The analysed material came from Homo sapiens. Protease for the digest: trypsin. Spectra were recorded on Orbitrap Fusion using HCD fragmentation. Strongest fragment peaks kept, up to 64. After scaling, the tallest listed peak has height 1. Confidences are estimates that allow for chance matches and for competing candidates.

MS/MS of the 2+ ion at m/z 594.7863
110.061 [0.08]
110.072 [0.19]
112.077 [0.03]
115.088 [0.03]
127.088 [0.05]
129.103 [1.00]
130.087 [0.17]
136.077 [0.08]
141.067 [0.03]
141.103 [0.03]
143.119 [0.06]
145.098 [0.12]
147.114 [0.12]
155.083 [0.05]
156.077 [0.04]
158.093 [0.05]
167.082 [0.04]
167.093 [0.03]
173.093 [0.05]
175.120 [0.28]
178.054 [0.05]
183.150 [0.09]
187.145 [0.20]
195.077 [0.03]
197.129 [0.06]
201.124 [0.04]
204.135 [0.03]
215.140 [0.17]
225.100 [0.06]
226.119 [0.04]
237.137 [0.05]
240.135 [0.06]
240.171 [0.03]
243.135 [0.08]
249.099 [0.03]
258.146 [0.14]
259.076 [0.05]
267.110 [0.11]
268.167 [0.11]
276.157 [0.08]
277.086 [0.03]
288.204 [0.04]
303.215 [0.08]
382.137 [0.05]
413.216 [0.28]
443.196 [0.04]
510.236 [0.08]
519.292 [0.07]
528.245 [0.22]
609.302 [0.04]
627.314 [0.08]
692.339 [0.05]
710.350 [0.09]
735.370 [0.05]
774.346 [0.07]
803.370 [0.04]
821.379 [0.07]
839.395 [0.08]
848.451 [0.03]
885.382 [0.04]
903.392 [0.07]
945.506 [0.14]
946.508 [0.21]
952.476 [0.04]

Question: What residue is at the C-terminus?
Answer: Lysine, symbol K.

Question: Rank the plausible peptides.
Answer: ATLEM(+15.99)VN(+0.98)HEK
Confidence: 0.99
Not ruled out: none in contention

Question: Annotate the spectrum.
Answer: H immonium 110.072, y1-H2O 129.103, y1-NH3 130.087, a2 145.098, y1 147.114, b2-H2O 155.083, b2 173.093, y2-H2O 258.146, b3-H2O 268.167, y2 276.157, internal N(+0.98)HE 382.137, y3 413.216, y7-H2O++ 443.196, y4-H2O 510.236, y4 528.245, y5-H2O 609.302, y5 627.314, y6-CH4SO 710.350, y6 774.346, y7-CH4SO 839.395, y7-H2O 885.382, y7 903.392, y8-CH4SO 952.476

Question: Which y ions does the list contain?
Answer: y1, y2, y3, y4, y5, y6 and y7.

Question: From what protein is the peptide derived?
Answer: Neurofilament medium polypeptide (NEFM, P07197), residues 159 to 168.

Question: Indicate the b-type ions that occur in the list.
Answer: b2.